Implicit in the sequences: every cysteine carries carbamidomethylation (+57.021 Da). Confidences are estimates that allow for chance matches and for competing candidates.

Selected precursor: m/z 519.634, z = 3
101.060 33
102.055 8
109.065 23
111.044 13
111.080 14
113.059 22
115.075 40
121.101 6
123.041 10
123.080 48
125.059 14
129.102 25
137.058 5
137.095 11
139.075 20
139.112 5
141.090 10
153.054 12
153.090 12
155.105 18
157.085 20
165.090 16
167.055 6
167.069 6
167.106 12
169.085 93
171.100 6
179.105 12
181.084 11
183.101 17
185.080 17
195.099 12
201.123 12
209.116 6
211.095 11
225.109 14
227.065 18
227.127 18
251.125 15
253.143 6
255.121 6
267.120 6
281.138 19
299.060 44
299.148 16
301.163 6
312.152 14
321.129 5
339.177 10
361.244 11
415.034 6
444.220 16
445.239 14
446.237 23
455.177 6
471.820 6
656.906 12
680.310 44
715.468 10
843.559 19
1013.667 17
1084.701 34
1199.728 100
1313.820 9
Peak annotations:
mz,ion
102.055,a(1)
129.102,y(1)-H2O
227.065,b(2)-H2O
361.244,y(3)
455.177,b(4)-H2O
471.820,y(8)^2
656.906,y(12)^2
715.468,y(6)
843.559,y(7)
1013.667,y(9)
1084.701,y(10)
1199.728,y(11)
Suggested sequence: EDIDAAVKQLLTLK [99%]
PTMs: none
Monoisotopic mass: 1555.8821 Da
Source protein: Bifunctional glutamate/proline--tRNA ligase (Eprs1, Q8CGC7)
Protein positions: 775-788
Taxon: Mus musculus
Precursor neutral mass: 1555.880 Da
Stretches of unproven order: E1-D2, Q9-L11, T12-K14

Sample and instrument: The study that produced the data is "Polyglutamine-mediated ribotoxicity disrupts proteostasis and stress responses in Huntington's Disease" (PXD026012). The study covers Homo sapiens and Mus musculus. Protein digestion was performed with trypsin. Fragment peaks have been charge-reduced to 1+ wherever their charge could be determined.